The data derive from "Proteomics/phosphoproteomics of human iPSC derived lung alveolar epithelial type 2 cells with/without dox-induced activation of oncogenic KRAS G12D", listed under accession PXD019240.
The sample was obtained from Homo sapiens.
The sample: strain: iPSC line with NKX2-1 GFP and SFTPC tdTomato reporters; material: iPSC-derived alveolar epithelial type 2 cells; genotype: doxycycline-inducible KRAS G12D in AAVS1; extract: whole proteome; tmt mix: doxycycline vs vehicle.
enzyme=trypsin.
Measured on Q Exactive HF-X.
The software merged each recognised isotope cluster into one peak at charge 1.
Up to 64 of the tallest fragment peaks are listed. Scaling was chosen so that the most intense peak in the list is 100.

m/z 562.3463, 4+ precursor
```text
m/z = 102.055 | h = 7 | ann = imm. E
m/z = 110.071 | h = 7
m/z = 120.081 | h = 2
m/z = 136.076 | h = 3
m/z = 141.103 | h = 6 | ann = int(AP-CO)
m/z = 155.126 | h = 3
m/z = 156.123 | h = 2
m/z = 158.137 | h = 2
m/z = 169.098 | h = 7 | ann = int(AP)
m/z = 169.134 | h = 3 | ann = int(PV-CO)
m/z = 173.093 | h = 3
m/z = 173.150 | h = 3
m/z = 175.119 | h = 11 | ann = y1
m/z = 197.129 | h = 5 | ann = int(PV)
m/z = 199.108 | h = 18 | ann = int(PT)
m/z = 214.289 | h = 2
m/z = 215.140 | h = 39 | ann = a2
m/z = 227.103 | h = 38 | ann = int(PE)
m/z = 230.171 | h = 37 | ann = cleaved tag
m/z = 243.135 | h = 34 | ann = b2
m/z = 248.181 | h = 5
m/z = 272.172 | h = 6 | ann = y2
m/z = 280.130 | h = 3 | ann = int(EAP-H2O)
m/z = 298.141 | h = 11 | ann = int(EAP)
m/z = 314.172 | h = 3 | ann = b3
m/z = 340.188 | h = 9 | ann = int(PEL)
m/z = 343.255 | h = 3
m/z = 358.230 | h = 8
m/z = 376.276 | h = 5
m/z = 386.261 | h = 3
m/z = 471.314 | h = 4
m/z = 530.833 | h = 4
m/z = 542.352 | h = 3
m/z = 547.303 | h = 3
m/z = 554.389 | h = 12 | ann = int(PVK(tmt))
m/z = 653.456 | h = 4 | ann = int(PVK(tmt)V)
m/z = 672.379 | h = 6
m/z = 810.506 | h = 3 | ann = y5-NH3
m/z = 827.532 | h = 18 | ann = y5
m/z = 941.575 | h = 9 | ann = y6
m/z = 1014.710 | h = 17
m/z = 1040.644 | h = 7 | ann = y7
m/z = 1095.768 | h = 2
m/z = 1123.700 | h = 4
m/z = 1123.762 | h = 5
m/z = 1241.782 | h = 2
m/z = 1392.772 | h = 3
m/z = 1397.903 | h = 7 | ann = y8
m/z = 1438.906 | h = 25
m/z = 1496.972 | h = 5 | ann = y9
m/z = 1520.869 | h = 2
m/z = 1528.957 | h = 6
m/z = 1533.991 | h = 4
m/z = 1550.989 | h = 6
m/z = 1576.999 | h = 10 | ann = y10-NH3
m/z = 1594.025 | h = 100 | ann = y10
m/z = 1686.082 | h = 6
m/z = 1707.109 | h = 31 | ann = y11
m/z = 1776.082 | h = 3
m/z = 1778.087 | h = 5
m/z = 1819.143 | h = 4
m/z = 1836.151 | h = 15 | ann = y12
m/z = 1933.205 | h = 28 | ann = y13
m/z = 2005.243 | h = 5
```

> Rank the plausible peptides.
LEAPELPVK(tmt)VNPTK(tmt)PR (prob. 99%)

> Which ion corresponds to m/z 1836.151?
Peak m/z 1836.151 -> y12: the last 12 residues (ELPVKVNPTKPR), charge 1+.